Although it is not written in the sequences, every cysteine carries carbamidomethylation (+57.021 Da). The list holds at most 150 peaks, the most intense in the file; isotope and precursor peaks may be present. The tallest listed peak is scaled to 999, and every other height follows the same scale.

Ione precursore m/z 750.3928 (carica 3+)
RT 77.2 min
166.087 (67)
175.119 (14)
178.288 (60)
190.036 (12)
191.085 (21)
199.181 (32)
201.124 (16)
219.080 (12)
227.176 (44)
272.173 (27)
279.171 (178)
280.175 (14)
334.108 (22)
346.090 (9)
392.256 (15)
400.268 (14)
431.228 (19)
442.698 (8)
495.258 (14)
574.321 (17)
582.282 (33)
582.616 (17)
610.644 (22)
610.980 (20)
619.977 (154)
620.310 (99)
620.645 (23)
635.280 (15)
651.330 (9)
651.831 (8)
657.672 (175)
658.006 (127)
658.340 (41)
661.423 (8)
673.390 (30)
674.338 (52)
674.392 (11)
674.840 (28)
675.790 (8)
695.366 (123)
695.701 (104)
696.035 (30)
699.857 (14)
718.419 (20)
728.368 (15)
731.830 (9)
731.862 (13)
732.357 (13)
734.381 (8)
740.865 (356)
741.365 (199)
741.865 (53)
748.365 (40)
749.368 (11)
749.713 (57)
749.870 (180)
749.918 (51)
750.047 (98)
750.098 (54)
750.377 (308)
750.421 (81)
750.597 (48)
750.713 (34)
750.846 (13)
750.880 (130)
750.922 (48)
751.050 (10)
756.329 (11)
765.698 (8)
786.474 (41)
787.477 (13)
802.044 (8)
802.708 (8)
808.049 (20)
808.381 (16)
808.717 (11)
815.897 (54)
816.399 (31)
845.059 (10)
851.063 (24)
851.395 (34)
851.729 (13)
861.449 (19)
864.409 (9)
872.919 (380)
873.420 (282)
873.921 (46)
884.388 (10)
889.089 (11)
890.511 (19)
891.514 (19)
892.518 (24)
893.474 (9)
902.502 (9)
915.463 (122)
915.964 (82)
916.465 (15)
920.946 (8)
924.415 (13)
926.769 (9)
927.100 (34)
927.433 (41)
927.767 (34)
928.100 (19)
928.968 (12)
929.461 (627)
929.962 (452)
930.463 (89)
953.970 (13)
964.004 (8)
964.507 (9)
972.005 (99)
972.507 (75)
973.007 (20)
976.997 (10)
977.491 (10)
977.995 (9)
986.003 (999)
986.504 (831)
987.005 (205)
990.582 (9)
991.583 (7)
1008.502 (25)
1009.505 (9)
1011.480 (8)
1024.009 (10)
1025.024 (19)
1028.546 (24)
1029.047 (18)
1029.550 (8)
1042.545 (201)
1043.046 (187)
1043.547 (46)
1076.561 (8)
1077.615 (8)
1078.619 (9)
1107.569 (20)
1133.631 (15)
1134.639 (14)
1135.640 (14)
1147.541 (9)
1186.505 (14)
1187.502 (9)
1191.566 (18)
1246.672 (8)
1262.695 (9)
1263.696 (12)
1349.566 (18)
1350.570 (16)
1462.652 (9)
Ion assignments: 166.087 (y1 +F), 279.171 (y2 +L), 392.256 (y3 +L), 902.502 (y8), 635.280 (b5), 748.365 (b6 +I), 861.449 (b7 +I), 431.228 (b7 2+), 495.258 (b8 2+ +Q), 1191.566 (b10 +SD), 674.338 (b11 2+ +R), 815.897 (b14 2+ +PGE), 872.919 (b15 2+ +N), 929.461 (b16 2+ +I), 986.003 (b17 2+ +L), 1042.545 (b18 2+ +L), 864.409 (b15-NH3 2+), 920.946 (b16-NH3 2+), 976.997 (b17-H2O 2+), 199.181 (internal II-CO), 227.176 (internal II), 280.175 (y2 M+1), 674.840 (b11 2+ M+1), 749.368 (b6 M+1), 816.399 (b14 2+ M+1), 873.420 (b15 2+ M+1), 873.921 (b15 2+ M+2), 929.962 (b16 2+ M+1), 930.463 (b16 2+ M+2), 977.491 (b17-H2O 2+ M+1), 977.995 (b17-H2O 2+ M+2), 986.504 (b17 2+ M+1), 987.005 (b17 2+ M+2), 1043.046 (b18 2+ M+1), 1043.547 (b18 2+ M+2)
Likeliest peptide: RYEGEIIQSDRPGENILLF
Confidence in the match: 0.99
Also possible: n/a
Modifications: none; Molecular formula: C100H157N27O32; Monoisotopic mass: 2248.1488 Da; Share of listed intensity explained: 54%; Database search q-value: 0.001; Protein match: Lactaldehyde dehydrogenase (aldA, P25553); Residues: 121-139; Neutral mass: 2248.157 Da; Specificity: one end was not made by the enzyme

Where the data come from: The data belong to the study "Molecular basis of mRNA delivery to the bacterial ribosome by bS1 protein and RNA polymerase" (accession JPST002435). Organism: Escherichia coli. The sample: fraction: peptide SEC fraction 9. Protein cleavage by trypsin. The measurements used Orbitrap Fusion Lumos as the mass spectrometer and HCD for fragmentation.